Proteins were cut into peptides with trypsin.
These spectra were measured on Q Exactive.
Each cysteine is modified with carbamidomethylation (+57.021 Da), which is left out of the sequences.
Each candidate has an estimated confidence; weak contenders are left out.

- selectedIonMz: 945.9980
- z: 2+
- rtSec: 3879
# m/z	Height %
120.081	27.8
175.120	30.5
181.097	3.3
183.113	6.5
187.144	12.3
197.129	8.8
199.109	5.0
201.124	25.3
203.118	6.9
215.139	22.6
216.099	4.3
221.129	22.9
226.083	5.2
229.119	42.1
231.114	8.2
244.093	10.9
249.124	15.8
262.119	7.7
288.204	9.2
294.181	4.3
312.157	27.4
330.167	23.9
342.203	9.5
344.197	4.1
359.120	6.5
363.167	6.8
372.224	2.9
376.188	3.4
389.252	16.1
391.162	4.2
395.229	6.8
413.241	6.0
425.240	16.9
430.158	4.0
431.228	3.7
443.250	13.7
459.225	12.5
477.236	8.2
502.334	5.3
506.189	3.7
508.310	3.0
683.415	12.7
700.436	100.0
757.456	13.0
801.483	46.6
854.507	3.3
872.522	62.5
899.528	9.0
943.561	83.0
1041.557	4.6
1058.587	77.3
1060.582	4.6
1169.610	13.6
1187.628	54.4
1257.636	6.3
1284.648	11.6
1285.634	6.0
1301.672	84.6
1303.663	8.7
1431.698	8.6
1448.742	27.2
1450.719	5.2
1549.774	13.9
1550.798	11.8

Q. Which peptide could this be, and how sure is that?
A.
1) IDITFNEDAATPTLTIR (confidence 99%)

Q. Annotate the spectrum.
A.
ion	m/z
Imm-F	120.08
y1	175.12
int(TP-H2O)	181.10
int(IT-CO)	187.14
int(IT-H2O)	197.13
int(TP)	199.11
a2	201.12
int(IT)	215.14
int(NE-CO)	216.10
int(TF-CO)	221.13
int(NE-H2O)	226.08
b2	229.12
int(TF-H2O)	231.11
int(NE)	244.09
int(TF)	249.12
int(FN)	262.12
y2	288.20
int(DIT-H2O)	312.16
int(DIT)	330.17
b3	342.20
int(NED)	359.12
int(TFN)	363.17
y3-NH3	372.22
y3	389.25
int(FNE)	391.16
int(TPTL)	413.24
b4-H2O	425.24
int(NEDA)	430.16
b4	443.25
int(DITF)	477.24
y4	502.33
int(FNED)	506.19
y6-NH3	683.42
y6	700.44
y7	801.48
y8-H2O	854.51
y8	872.52
y9	943.56
y10-NH3	1041.56
y10	1058.59
y11-H2O	1169.61
y11	1187.63
y12-NH3	1284.65
y12	1301.67
y13	1448.74

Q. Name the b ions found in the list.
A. b2, b3 and b4.